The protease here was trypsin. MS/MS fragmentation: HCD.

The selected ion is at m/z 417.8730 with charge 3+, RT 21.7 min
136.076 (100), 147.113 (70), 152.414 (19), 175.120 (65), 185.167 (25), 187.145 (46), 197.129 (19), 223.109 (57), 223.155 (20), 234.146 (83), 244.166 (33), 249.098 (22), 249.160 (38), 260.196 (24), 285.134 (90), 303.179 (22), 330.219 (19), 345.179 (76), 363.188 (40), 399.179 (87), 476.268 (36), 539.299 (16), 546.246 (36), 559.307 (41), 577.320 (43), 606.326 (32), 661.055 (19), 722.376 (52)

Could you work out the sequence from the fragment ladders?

The precursor ion at m/z 417.8730 carries charge 3+, so its neutral mass is 1250.597 Da.

y series, C-terminal residue first, counted from water plus a proton (19.018):
y1 147.113: +128.095 = K
y2 234.146: +87.033 = S
y3 363.188: +129.042 = E
y4 476.268: +113.080 = L/I
y5 577.320: +101.052 = T
Last y ion to whole peptide (MH+): 674.28 = residues not identified by this step

b series, reading in from the N-terminus, initial value a proton (1.007):
b2 285.134: +284.127 = possibly F + H
b3 399.179: +114.045 = N
b4 546.246: +147.067 = F

Given the precursor mass, the b ion at 546.246 and the y ion at 577.320 break bonds that are 129.05 apart: E

The steps fix <284.127>NFETLESK, where a mass stands for residues that they leave open. Leu and Ile weigh the same, so both are written L.

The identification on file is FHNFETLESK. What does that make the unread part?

284.127: FH, 284.127 by calculation
Calculated mass 1250.593 Da; observed 1250.597 Da.

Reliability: secure
Fragment annotation: 147.11 y1 | 234.15 y2 | 285.13 b2 | 345.18 y3-H2O | 363.19 y3 | 399.18 b3 | 476.27 y4 | 546.25 b4 | 559.31 y5-H2O | 577.32 y5